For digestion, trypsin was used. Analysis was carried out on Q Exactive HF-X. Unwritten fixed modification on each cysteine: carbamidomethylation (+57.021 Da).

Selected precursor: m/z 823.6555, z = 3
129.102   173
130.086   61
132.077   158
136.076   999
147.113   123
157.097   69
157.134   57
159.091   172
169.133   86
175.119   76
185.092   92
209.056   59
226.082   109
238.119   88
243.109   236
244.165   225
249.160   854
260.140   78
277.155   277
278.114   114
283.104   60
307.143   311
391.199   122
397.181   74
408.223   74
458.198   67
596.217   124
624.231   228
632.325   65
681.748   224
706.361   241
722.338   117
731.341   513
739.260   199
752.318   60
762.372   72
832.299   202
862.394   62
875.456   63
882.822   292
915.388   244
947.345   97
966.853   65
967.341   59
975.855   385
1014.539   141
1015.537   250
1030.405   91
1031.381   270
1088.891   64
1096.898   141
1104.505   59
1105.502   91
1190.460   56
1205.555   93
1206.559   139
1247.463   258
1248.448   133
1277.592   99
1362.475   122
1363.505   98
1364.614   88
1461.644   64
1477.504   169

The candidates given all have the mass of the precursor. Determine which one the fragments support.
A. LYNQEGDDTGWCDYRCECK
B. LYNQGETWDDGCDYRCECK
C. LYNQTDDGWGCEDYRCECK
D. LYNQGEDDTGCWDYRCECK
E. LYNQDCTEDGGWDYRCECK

Answer: B, LYNQGETWDDGCDYRCECK. b and y ion matches: 13 for A, 20 for B, 11 for C, 13 for D and 11 for E.

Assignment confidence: 0.99
Fragment assignments: 129.102: y1-H2O | 130.086: y1-NH3 | 136.076: Y immonium | 147.113: y1 | 159.091: W immonium | 243.109: int NQ | 249.160: a2 | 277.155: b2 | 278.114: int YN | 307.143: y2 | 391.199: b3 | 458.198: y6++ | 596.217: y4 | 624.231: y9++ | 681.748: y10++ | 739.260: y11++ | 752.318: y5 | 832.299: y12++ | 882.822: y13++ | 915.388: y6 | 947.345: y14++ | 966.853: y15-H2O++ | 967.341: y15-NH3++ | 975.855: y15++ | 1030.405: y7 | 1031.381: y16-NH3++ | 1096.898: y17++ | 1247.463: y9 | 1362.475: y10 | 1477.504: y11